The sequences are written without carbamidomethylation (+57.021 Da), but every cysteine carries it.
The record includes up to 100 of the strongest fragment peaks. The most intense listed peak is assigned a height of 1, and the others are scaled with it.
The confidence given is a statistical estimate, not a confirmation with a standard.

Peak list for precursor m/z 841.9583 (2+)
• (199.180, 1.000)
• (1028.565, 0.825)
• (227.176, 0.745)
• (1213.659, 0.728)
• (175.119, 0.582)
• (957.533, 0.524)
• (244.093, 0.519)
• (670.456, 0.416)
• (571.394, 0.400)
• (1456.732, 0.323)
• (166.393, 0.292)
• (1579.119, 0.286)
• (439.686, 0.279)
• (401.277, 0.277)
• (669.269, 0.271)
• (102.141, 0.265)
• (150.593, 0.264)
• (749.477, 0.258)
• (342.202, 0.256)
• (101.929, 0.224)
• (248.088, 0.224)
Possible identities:
  LLDQGQAGDN[Deamidated]VGLLLR (very strong)
PTMs: deamidation on N10
Chemical formula: C72H123N21O25
Bond coverage: 8 of 15
From protein: Elongation factor Tu (tuf1, Q0K5Z9)
Location: 267-282
Taxon: Cupriavidus necator
Residues the ladder does not order: G5-Q6, G8-N10, G12-L15
Explained peaks: 175.119 (y1); 571.394 (y5); 670.456 (y6); 957.533 (y9); 1028.565 (y10); 1213.659 (y12); 1456.732 (y14); 227.176 (b2); 342.202 (b3); 199.180 (a2); 244.093 (int. DQ)

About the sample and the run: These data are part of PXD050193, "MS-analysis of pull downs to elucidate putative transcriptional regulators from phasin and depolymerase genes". The specimen is from Cupriavidus necator H16. The sample: strain: Re2058/pCB113 (derived from H16); material: promoter pull-down eluate from crude protein extract; medium: mineral salts medium with canola oil and urea; treatment: promoter DNA pull-down. Digest: trypsin. The experiment used Q Exactive HF as its mass spectrometer. Fragment m/z values are singly charged equivalents where a charge could be assigned, and as recorded otherwise.